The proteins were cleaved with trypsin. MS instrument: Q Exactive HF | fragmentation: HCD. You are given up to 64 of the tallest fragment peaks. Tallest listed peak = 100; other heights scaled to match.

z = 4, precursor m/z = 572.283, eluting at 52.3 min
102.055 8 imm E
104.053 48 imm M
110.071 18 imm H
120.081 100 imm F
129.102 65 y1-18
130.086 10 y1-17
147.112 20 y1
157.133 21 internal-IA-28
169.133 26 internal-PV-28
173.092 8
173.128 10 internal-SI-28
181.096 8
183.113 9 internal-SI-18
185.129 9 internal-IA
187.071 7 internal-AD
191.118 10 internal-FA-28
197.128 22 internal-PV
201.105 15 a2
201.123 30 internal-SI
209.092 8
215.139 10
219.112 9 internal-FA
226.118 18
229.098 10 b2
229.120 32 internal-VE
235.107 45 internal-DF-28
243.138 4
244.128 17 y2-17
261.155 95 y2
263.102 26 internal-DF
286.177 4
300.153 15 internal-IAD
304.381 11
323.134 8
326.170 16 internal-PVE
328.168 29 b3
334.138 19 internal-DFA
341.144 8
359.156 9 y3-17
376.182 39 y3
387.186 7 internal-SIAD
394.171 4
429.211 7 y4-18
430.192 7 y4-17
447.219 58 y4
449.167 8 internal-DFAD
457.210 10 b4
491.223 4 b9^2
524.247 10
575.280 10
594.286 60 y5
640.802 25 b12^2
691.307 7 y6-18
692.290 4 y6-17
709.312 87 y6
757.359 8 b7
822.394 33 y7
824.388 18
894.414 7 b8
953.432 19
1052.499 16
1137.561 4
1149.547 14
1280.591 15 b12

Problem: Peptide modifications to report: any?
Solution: None to report.

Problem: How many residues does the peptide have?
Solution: It has 21 residues.

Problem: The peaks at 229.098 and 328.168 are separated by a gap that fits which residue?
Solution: The residue mass of valine (V) is 99.068, which matches the gap of 99.070.

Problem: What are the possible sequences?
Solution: MPVESNVHSIADLALDFADNK
Probability correct: 0.99

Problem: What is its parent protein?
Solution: Proteasome alpha-type subunits domain-containing protein (PCOR1329_LOCUS19289, A0ABN9RCJ1, Prorocentrum cordatum), residues 186 to 206.

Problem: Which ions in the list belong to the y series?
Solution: y1, y2, y3, y4, y5, y6 and y7.

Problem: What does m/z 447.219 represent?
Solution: The annotation at m/z 447.219 is y4, which stands for the last 4 residues (ADNK), charge 1+.

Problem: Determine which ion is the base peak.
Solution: The annotation at m/z 120.081 is imm F, which stands for the immonium ion of phenylalanine.